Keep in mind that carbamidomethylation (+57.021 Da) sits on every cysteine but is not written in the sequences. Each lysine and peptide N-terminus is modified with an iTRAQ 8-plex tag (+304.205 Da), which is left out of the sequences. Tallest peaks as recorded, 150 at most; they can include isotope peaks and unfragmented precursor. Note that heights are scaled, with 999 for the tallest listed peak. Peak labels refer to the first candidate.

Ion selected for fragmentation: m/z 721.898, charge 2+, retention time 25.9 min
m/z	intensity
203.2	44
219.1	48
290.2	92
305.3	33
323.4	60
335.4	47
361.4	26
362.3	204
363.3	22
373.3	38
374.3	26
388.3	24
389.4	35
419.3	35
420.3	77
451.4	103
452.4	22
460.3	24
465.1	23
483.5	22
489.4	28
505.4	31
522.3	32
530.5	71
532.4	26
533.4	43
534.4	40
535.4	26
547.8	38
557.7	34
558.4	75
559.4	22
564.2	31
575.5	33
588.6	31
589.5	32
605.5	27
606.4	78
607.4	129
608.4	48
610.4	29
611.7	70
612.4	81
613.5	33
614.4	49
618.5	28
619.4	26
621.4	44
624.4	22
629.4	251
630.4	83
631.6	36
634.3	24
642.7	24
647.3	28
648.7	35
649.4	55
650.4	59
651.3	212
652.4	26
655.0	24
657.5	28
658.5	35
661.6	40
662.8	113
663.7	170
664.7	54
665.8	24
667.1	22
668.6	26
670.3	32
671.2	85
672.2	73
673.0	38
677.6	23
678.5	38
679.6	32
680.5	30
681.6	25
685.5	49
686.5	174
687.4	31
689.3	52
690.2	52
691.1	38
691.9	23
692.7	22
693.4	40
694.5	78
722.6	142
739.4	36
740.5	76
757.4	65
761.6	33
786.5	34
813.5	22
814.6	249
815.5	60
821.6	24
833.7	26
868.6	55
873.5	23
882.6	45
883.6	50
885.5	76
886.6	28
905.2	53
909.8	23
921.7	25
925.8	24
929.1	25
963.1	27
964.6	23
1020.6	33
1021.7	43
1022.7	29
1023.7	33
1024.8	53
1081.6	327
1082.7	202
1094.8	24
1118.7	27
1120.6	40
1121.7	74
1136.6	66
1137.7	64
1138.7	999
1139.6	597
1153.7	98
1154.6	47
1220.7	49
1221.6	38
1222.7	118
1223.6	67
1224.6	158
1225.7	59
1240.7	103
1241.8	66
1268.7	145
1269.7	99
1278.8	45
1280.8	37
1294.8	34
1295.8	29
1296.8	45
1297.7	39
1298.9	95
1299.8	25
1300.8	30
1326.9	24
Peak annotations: 290.2 is y2, 419.3 is y3, 629.4 is y5, 885.5 is y7, 1081.6 is y9, 362.3 is b1, 558.4 is b3, 686.5 is b4, 814.6 is b5, 1153.7 is b8, 1268.7 is b9, 612.4 is y5-17, 739.4 is y6-18, 740.5 is y6-17, 1136.6 is b8-17, 530.5 is a3, 658.5 is a4, 1240.7 is a9, 363.3 is b1 13C, 559.4 is b3 13C, 613.5 is y5-17 13C, 630.4 is y5 13C, 687.4 is b4 13C, 815.5 is b5 13C, 886.6 is y7 13C, 1082.7 is y9 13C, 1154.6 is b8 13C, 1269.7 is b9 13C
Plausible peptides:
  GPVQQPLEDR, 99%
Modified residues: only the fixed ones
Matched intensity: 29%
Residues the ladder does not order: P2-V3, P6-L7

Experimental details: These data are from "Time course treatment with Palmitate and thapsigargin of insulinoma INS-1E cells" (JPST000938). Species: Rattus rattus. Sample conditions: material: INS-1E insulinoma cells; strain: INS-1E. The protease here was trypsin. Acquisition details: instrument LTQ Orbitrap Velos, fragmentation CID. The fragment scans are low resolution (about ±0.5 m/z).